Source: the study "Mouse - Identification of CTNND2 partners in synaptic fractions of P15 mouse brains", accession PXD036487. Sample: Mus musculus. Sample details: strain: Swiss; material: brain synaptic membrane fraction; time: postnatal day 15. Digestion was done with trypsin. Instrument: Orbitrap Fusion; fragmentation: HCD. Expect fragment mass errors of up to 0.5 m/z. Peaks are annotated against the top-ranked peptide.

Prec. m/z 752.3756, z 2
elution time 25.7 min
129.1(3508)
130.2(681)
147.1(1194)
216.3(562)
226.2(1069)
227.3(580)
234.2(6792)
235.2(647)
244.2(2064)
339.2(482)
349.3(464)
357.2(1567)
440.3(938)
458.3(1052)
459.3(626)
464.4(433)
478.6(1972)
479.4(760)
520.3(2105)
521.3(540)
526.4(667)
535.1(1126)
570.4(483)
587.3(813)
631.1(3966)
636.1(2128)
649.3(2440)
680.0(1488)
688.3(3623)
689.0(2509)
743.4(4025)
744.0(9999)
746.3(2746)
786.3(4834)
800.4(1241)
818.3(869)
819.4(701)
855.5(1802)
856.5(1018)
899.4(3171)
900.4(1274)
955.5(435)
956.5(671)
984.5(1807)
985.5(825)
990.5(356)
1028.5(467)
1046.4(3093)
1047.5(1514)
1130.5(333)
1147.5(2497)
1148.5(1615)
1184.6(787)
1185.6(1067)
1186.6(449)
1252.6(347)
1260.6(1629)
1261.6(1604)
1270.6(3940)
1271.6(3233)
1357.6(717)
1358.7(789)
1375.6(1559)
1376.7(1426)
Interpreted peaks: 129.1: y1-H2O, 147.1: y1, 226.2: b2-H2O, 234.2: y2, 244.2: b2, 339.2: b3-H2O, 349.3: y3, 357.2: b3, 440.3: b4-H2O, 458.3: b4, 520.3: y5, 521.3: y5 iso1, 587.3: b5-H2O, 631.1: y11++, 636.1: b11++, 649.3: y6, 688.3: y12++, 743.4: prec-H2O++, 786.3: y7, 855.5: b7, 856.5: b7 iso1, 899.4: y8, 900.4: y8 iso1, 956.5: a8, 984.5: b8, 985.5: b8 iso1, 1028.5: y9-H2O, 1046.4: y9, 1047.5: y9 iso1, 1130.5: y10-NH3, 1147.5: y10, 1148.5: y10 iso1, 1252.6: b11-H2O, 1260.6: y11, 1261.6: y11 iso1, 1270.6: b11, 1271.6: b11 iso1, 1358.7: y12-NH3, 1375.6: y12, 1376.7: y12 iso1
Peptide: KDLTFLHEGNDSK
Confidence: firm
Explained intensity: 71% | Bond coverage: 11 of 12 | Protein match: Rap guanine nucleotide exchange factor 2 (Rapgef2, Q8CHG7)